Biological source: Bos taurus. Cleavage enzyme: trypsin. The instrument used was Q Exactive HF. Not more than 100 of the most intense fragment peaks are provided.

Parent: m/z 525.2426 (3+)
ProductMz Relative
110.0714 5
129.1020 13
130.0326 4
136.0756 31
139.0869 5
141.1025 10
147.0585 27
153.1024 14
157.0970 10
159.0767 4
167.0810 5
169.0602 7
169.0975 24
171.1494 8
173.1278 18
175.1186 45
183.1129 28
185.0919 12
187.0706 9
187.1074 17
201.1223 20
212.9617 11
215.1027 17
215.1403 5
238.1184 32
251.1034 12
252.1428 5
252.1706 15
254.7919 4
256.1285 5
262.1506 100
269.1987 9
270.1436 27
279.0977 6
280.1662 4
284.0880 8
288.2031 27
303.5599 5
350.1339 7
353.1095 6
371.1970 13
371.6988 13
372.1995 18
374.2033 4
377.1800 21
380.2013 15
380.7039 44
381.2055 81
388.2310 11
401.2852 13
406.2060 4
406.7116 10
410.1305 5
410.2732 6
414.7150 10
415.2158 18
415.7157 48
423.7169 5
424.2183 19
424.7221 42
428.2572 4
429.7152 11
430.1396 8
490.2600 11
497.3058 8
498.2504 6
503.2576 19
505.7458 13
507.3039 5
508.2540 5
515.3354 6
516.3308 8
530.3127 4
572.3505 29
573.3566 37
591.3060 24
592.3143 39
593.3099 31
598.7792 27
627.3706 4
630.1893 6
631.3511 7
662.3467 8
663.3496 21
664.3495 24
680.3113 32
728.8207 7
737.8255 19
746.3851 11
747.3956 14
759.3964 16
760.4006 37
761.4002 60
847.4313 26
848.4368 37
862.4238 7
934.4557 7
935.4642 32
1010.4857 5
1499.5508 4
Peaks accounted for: 175.1186 y1 | 388.2310 y3 | 503.2576 y4 | 631.3511 y5 | 746.3851 y6 | 847.4313 y7 | 424.2183 y7++ | 1010.4857 y8 | 505.7458 y8++ | 598.7792 y10++ | 680.3113 y11++ | 737.8255 y12++ | 215.1027 b2 | 415.2158 y7-H2O++ | 728.8207 y12-H2O++ | 187.1074 a2 | 136.0756 Y immonium
Proposed sequence: VDYGEYTDKN(deam)NVR (98%)
Elemental formula: C67H100N18O26
Calculated monoisotopic mass: 1572.7056 Da
Precursor mass error: +0.2 ppm
Intensity explained: 19%
Backbone bonds with an ion: 10 of 12
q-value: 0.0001
Protein match: Single-stranded DNA-binding protein, mitochondrial (SSBP1, Q32PB0)
Residues: 114-126
Protein's organism: Bos taurus
Precursor neutral mass: 1572.706 Da
Residues whose order the peaks leave open: G4-E5, N11-V12